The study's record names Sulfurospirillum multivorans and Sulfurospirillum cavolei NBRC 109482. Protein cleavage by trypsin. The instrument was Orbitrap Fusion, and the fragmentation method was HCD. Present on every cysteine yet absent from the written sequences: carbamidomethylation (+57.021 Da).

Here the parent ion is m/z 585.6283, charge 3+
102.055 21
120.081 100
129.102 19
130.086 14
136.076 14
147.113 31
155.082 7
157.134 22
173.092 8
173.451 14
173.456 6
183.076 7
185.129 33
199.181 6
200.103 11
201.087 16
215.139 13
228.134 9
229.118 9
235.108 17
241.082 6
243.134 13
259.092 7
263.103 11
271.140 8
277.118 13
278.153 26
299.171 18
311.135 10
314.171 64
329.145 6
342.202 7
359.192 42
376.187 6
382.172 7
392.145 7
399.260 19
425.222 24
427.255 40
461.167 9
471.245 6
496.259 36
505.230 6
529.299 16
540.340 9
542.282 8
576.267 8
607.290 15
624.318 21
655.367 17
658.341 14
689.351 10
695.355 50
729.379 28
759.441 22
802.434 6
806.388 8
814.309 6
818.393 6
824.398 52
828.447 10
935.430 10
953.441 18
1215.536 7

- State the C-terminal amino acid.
  Lysine (K)

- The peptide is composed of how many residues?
  It contains 15 residues.

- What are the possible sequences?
  LAEIIDFEEAQAFMK
P(correct): 99%

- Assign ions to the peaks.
  imm E = 102.055, imm F = 120.081, y1-H2O+ = 129.102, y1-NH3+ = 130.086, y1+ = 147.113, a2+ = 157.134, int AE-CO = 173.092, int AE-H2O = 183.076, b2+ = 185.129, int AQ = 200.103, int AE = 201.087, int EI-CO = 215.139, int ID = 229.118, int DF-CO = 235.108, int EE-H2O = 241.082, int EI = 243.134, int EE = 259.092, int DF = 263.103, int AQA = 271.140, int FE = 277.118, y2+ = 278.153, int EAQ-H2O = 311.135, b3+ = 314.171, int EAQ = 329.145, int IID = 342.202, int IDF = 376.187, int DFE = 392.145, a4+ = 399.260, y3+ = 425.222, b4+ = 427.255, int EIID = 471.245, y4+ = 496.259, int IDFE = 505.230, b5+ = 540.340, y5-NH3+ = 607.290, y5+ = 624.318, b6+ = 655.367, y6+ = 695.355, b7+ = 802.434, y7-H2O+ = 806.388, y7+ = 824.398, y8-H2O+ = 935.430, y8+ = 953.441, y10+ = 1215.536

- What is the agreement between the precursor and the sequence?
  That is an error of +1.9 ppm, since the calculated m/z is 585.6272.

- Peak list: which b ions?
  b2, b3, b4, b5, b6 and b7.